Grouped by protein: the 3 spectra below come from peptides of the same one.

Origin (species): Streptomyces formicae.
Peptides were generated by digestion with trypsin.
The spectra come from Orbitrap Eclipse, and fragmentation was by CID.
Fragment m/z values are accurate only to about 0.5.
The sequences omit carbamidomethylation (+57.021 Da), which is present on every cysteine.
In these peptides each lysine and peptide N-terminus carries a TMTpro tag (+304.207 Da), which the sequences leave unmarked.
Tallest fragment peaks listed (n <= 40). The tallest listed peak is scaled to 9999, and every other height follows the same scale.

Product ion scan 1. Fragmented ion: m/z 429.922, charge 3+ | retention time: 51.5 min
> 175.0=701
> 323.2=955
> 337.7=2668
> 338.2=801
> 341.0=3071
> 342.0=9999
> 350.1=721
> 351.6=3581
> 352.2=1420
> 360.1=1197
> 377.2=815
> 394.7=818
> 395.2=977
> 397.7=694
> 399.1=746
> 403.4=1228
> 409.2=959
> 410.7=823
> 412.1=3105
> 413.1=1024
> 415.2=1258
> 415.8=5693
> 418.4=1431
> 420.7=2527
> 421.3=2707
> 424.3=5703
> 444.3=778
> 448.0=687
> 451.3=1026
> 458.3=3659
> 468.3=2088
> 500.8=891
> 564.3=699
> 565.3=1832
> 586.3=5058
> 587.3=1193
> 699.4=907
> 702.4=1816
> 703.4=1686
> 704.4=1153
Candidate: YPHQGLLR
Estimated confidence: very high
Peak identities:
> 175.0=701 <y1>
> 323.2=955 <none>
> 337.7=2668 <none>
> 338.2=801 <none>
> 341.0=3071 <none>
> 342.0=9999 <none>
> 350.1=721 <none>
> 351.6=3581 <b3^2>
> 352.2=1420 <none>
> 360.1=1197 <none>
> 377.2=815 <none>
> 394.7=818 <none>
> 395.2=977 <none>
> 397.7=694 <none>
> 399.1=746 <none>
> 403.4=1228 <none>
> 409.2=959 <none>
> 410.7=823 <y7^2>
> 412.1=3105 <none>
> 413.1=1024 <none>
> 415.2=1258 <none>
> 415.8=5693 <b4^2>
> 418.4=1431 <none>
> 420.7=2527 <none>
> 421.3=2707 <none>
> 424.3=5703 <none>
> 444.3=778 <b5^2>
> 448.0=687 <none>
> 451.3=1026 <none>
> 458.3=3659 <y4>
> 468.3=2088 <b1>
> 500.8=891 <b6^2>
> 564.3=699 <none>
> 565.3=1832 <b2>
> 586.3=5058 <y5>
> 587.3=1193 <y5+i>
> 699.4=907 <none>
> 702.4=1816 <b3>
> 703.4=1686 <none>
> 704.4=1153 <none>

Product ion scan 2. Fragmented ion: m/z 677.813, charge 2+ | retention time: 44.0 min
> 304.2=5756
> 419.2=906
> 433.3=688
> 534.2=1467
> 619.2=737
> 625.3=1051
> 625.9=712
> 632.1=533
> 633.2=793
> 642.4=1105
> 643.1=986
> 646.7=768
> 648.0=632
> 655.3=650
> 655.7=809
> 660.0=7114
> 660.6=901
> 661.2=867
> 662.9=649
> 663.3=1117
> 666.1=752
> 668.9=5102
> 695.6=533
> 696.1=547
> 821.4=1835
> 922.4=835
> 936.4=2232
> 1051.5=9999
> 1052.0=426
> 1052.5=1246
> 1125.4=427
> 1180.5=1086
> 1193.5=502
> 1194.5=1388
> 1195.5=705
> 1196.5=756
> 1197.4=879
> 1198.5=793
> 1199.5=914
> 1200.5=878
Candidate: QWSDDDER
Estimated confidence: very high
Peak identities:
> 304.2=5756 <y2>
> 419.2=906 <y3>
> 433.3=688 <b1>
> 534.2=1467 <y4>
> 619.2=737 <b2>
> 625.3=1051 <none>
> 625.9=712 <none>
> 632.1=533 <y5-NH3>
> 633.2=793 <none>
> 642.4=1105 <none>
> 643.1=986 <none>
> 646.7=768 <none>
> 648.0=632 <none>
> 655.3=650 <none>
> 655.7=809 <none>
> 660.0=7114 <none>
> 660.6=901 <none>
> 661.2=867 <none>
> 662.9=649 <none>
> 663.3=1117 <none>
> 666.1=752 <none>
> 668.9=5102 <precursor-H2O^2>
> 695.6=533 <none>
> 696.1=547 <none>
> 821.4=1835 <b4>
> 922.4=835 <y7>
> 936.4=2232 <b5>
> 1051.5=9999 <b6>
> 1052.0=426 <none>
> 1052.5=1246 <none>
> 1125.4=427 <none>
> 1180.5=1086 <b7>
> 1193.5=502 <none>
> 1194.5=1388 <none>
> 1195.5=705 <none>
> 1196.5=756 <none>
> 1197.4=879 <none>
> 1198.5=793 <none>
> 1199.5=914 <none>
> 1200.5=878 <none>

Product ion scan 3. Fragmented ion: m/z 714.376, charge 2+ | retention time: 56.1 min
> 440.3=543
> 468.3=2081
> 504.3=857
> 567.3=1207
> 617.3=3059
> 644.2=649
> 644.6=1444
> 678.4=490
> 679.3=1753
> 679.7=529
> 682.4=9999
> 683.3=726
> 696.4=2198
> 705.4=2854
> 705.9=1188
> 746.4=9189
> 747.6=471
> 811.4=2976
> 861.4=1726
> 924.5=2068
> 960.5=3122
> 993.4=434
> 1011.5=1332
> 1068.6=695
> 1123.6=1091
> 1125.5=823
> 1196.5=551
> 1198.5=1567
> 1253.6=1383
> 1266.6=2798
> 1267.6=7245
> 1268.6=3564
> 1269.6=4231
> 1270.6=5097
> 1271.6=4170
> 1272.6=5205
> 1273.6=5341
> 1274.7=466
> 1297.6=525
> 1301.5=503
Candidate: YVDELSGGQR
Estimated confidence: very high
Peak identities:
> 440.3=543 <a1>
> 468.3=2081 <b1>
> 504.3=857 <y5>
> 567.3=1207 <b2>
> 617.3=3059 <y6>
> 644.2=649 <none>
> 644.6=1444 <none>
> 678.4=490 <none>
> 679.3=1753 <none>
> 679.7=529 <none>
> 682.4=9999 <b3>
> 683.3=726 <b3+i>
> 696.4=2198 <none>
> 705.4=2854 <precursor-H2O^2>
> 705.9=1188 <none>
> 746.4=9189 <y7>
> 747.6=471 <y7+i>
> 811.4=2976 <b4>
> 861.4=1726 <y8>
> 924.5=2068 <b5>
> 960.5=3122 <y9>
> 993.4=434 <b6-H2O>
> 1011.5=1332 <b6>
> 1068.6=695 <b7>
> 1123.6=1091 <none>
> 1125.5=823 <b8>
> 1196.5=551 <none>
> 1198.5=1567 <none>
> 1253.6=1383 <b9>
> 1266.6=2798 <none>
> 1267.6=7245 <none>
> 1268.6=3564 <none>
> 1269.6=4231 <none>
> 1270.6=5097 <none>
> 1271.6=4170 <none>
> 1272.6=5205 <none>
> 1273.6=5341 <none>
> 1274.7=466 <none>
> 1297.6=525 <none>
> 1301.5=503 <none>

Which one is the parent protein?
ABC-type Fe3+-siderophore transport system, ATPase component (KY5_1686c, A0A291Q5I8).

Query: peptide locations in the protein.
YPHQGLLR (103-110), QWSDDDER (111-118), YVDELSGGQR (136-145).

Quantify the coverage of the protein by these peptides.
10% of the protein: 26 of 270 residues.